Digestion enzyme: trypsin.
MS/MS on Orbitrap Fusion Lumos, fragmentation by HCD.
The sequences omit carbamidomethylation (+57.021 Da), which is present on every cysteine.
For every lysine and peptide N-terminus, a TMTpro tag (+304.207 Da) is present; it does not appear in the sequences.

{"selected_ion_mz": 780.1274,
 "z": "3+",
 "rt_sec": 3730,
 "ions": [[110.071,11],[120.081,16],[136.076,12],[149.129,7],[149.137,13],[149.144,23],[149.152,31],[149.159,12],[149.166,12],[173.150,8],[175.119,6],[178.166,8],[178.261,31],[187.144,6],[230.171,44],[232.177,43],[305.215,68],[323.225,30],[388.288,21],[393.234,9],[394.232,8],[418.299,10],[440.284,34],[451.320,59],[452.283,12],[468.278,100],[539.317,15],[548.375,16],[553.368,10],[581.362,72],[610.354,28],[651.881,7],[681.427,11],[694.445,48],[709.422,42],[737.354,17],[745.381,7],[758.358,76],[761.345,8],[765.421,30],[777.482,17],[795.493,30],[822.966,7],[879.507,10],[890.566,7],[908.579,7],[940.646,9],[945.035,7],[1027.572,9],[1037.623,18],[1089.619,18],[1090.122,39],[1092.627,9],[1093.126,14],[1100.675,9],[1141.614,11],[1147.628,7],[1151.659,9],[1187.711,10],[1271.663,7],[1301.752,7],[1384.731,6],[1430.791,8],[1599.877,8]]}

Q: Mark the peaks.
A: 451.320 -> y_1 +K, 940.646 -> y_3 +GK, 1100.675 -> y_4 +C, 1187.711 -> y_5 +S, 1301.752 -> y_6 +N, 1430.791 -> y_7 +E, 822.966 -> y_9^2 +TL, 879.507 -> y_10^2 +L, 468.278 -> b_1 +Y, 581.362 -> b_2 +I, 694.445 -> b_3 +L, 795.493 -> b_4 +T, 908.579 -> b_5 +L, 1037.623 -> b_6 +E, 1151.659 -> b_7 +N, 777.482 -> b_4-H2O, 890.566 -> b_5-H2O, 440.284 -> a_1, 553.368 -> a_2, 136.076 -> Imm-Y, 305.215 -> intact tag

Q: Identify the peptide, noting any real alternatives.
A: YILTLENSCGKK - 0.99

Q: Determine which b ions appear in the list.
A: b1, b2, b3, b4, b5, b6 and b7.

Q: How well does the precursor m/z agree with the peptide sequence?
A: The deviation from the calculated m/z of 780.1255 is +2.4 ppm.

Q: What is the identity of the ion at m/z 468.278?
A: m/z 468.278 = b_1; the first residue (Y), charge 1+.

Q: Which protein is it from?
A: Titin (Ttn, A2ASS6), residues 21553 to 21564.